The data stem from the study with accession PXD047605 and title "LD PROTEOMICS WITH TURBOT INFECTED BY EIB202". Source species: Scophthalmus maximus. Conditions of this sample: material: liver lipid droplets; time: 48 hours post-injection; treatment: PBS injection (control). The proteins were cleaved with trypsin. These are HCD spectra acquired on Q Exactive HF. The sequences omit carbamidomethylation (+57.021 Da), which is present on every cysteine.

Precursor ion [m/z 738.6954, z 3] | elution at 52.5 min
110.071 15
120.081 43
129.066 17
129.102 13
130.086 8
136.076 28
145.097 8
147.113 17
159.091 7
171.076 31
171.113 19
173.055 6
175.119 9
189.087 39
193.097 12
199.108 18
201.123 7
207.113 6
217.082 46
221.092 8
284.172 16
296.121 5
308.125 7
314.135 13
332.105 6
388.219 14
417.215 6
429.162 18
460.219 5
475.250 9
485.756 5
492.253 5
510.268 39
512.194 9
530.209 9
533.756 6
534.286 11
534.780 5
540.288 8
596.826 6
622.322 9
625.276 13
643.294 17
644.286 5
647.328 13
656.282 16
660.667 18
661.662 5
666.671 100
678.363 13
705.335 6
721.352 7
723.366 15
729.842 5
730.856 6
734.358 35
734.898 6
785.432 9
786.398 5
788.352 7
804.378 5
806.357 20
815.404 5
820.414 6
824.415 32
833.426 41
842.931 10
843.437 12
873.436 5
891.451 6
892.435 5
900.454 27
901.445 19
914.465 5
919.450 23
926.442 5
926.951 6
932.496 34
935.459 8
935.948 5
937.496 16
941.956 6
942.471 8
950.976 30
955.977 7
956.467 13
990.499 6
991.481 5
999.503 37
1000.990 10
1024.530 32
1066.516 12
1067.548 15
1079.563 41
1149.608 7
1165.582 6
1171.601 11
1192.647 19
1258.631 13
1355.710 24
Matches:
1. TDPTDDTIYLFVVSHPEHK (secure, 99%)
PTMs: none; Mass error: +0.1 ppm; Share of listed intensity explained: 60%; Cleavages seen: 17 of 18; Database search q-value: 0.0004; Precursor neutral mass: 2213.064 Da; Stretches of unproven order: T1-D2
Assignments: [(110.07, "Imm-H"), (120.08, "Imm-F"), (129.10, "y1-H2O+"), (130.09, "y1-NH3+"), (136.08, "Imm-Y"), (147.11, "y1+"), (171.11, "internal-PT-CO"), (189.09, "a2+"), (199.11, "internal-PT"), (207.11, "y3++"), (217.08, "b2+"), (284.17, "y2+"), (296.12, "b3-H2O+"), (314.14, "b3+"), (417.22, "y7++"), (429.16, "internal-DPTD"), (492.25, "y4-H2O+"), (510.27, "y4+"), (512.19, "b5-H2O+"), (530.21, "b5+"), (540.29, "y9++"), (596.83, "y10++"), (643.29, "internal-PTDDTI"), (647.33, "y5+"), (666.67, "y17+++"), (678.36, "y11++"), (734.36, "y6+"), (734.90, "y12++"), (785.43, "y13++"), (833.43, "y7+"), (842.93, "y14++"), (843.44, "y14++ iso1"), (891.45, "y15-H2O++"), (892.44, "b16-H2O++"), (900.45, "y15++"), (932.50, "y8+"), (942.47, "y16-NH3++"), (950.98, "y16++"), (990.50, "y17-H2O++"), (999.50, "y17++"), (1079.56, "y9+"), (1192.65, "y10+"), (1355.71, "y11+")]